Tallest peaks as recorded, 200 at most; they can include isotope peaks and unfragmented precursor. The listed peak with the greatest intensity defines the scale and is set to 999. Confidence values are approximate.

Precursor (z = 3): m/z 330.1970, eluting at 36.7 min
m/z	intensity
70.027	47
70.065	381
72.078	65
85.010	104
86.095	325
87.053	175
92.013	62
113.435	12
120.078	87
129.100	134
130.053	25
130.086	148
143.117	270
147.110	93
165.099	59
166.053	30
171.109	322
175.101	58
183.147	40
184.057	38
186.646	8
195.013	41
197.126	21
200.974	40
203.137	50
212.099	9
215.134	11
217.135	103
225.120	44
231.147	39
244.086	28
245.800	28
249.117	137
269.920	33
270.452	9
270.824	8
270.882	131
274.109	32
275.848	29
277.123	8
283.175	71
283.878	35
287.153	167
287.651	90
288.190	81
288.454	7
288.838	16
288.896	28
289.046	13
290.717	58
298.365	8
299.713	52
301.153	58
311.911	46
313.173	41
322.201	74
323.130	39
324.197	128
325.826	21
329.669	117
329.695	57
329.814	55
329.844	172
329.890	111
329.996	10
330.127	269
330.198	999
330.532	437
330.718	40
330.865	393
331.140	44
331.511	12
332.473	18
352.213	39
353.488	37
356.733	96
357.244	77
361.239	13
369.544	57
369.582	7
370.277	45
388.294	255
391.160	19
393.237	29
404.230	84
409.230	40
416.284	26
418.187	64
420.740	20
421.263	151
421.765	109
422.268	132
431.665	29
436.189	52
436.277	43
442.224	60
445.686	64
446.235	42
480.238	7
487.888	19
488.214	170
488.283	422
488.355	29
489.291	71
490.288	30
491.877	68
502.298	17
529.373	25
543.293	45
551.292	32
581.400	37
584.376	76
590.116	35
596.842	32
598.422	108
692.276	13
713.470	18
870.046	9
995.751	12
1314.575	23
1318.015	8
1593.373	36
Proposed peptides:
1. FENPILKK - probable
Mods: none
Theoretical neutral mass: 987.5753 Da
Precursor error: -6.2 ppm
Matched intensity: 40%
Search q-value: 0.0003
From protein: Leucine aminopeptidase 3 (L484_002874, W9RX96)
Interpreted peaks: 147.110 y(1), 388.294 y(3), 598.422 y(5), 299.713 y(5)++, 356.733 y(6)++, 421.263 y(7)++, 277.123 b(2), 391.160 b(3), 488.214 b(4), 130.086 y(1)-NH3, 581.400 y(5)-NH3, 324.197 prec-H2O+++, 330.198 prec+++, 70.065 immonium P, 86.095 immonium L/I, 120.078 immonium F, 330.532 prec+++ isotope, 330.865 prec+++ 2nd isotope, 421.765 y(7)++ isotope

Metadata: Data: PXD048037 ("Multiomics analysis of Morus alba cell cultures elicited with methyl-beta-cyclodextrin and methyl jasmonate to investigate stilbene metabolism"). The sample analysed here came from Morus alba. Sample conditions: material: suspension culture cells; extract: total protein, phenol extraction, tryptic digest; treatment: control (unelicited); time: 72 h. Protease: trypsin. The fragmentation method was CID, and the measurements were made on 6550 iFunnel Q-TOF LC/MS.